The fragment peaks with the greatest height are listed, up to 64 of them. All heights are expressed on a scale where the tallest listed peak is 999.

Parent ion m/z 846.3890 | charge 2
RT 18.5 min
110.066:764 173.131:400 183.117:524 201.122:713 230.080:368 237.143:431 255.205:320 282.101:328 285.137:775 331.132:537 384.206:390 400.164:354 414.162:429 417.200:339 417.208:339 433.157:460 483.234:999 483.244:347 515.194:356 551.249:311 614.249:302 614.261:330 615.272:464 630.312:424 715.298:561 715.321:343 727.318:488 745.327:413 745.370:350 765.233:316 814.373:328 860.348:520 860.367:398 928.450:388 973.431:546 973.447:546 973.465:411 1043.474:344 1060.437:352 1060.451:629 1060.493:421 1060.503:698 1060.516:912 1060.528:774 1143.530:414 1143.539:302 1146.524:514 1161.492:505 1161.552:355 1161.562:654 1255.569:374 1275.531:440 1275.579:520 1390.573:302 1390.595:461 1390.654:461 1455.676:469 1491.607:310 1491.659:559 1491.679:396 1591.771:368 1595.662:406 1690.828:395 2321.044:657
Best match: VTTDNTSLDDFHVNGG - 99%
Theoretical neutral mass: 1690.7435 Da
Intensity explained: 38%
From protein: Tumor necrosis factor ligand superfamily member 4 (TNFSF4, P23510)
Location: 153-168
Taxon: Homo sapiens
Measured neutral mass: 1690.763 Da
Explained peaks: 173.13 is a2, 183.12 is b2-H2O, 201.12 is b2, 230.08 is y3-NH3, 384.21 is internal-FHV, 400.16 is internal-DFH, 417.20 is b4, 483.23 is y5, 515.19 is internal-DDFH, 614.26 is b6-H2O, 615.27 is b6-NH3, 630.31 is y6, 727.32 is y7-H2O, 745.33 is y7, 814.37 is b8-H2O, 860.35 is y8, 973.43 is y9, 1043.47 is y10-NH3, 1060.45 is y10, 1143.53 is y11-H2O, 1161.49 is y11, 1275.58 is y12, 1390.60 is y13, 1491.66 is y14

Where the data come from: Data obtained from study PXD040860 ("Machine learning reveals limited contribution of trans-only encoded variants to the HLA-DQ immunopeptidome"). The biological material was derived from Homo sapiens. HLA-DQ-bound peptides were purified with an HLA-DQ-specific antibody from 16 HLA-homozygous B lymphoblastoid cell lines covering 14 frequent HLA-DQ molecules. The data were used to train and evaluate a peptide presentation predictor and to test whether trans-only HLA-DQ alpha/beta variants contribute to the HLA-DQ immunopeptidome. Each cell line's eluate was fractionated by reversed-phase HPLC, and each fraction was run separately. Conditions of this sample: run type: fraction series; strain: IHW09063; material: HLA-homozygous B lymphoblastoid cells; medium: RPMI with 15% fetal bovine serum and sodium pyruvate; extract: HLA-DQ-bound peptides (SPVL3 antibody affinity eluate); fraction: RP-HPLC fraction 20. Enzyme: none (no digestion step). Data were collected on TripleTOF 5600.